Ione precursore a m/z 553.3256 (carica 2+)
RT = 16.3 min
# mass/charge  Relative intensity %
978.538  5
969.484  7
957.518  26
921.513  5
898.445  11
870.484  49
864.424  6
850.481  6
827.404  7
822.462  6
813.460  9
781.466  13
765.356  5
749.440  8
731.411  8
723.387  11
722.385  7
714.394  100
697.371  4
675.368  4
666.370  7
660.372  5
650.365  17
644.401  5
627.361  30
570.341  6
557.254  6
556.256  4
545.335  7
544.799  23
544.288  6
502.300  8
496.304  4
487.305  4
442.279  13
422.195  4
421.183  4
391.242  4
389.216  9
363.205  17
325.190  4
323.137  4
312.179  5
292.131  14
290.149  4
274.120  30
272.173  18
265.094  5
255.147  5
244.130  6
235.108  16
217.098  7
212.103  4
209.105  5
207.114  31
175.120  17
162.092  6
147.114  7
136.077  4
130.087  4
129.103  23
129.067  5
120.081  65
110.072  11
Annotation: {"y1": 147.114, "y5": 545.335, "y6": 644.401, "y7": 781.466, "y7^2": 391.242, "y9^2": 496.304, "b2": 212.103, "b3": 325.190, "y1-18": 129.103, "y1-17": 130.087, "y9-18^2": 487.305, "b5-17": 544.288, "b8-18": 870.484, "immonium H": 110.072}
Interpretation: NPIHVVDLAK - 99%
Mods: none
Calculated monoisotopic mass: 1104.6291 Da
Mass error: +6.8 ppm
Matched intensity: 19%
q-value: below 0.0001
Observed mass: 1104.637 Da
Likely co-fragmented peptide: FSGVSGQGLPR/2 at m/z 552.80, with y1 175.120, b2 235.108, y2 272.173, b3 292.131, y4 442.279, y5 570.341, y6 627.361, y7 714.394, y8 813.460, y10 957.518

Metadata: Sample origin: Acididesulfobacillus acetoxydans. Sample conditions: strain: DSM 29876; material: cells; medium: anoxic basal medium with glycerol and yeast extract; time: mid-exponential phase; treatment: nitrate as electron acceptor (20 mM nitrate). Enzyme used for proteolysis: trypsin. Fragmentation: HCD; instrument: Orbitrap Exploris 480.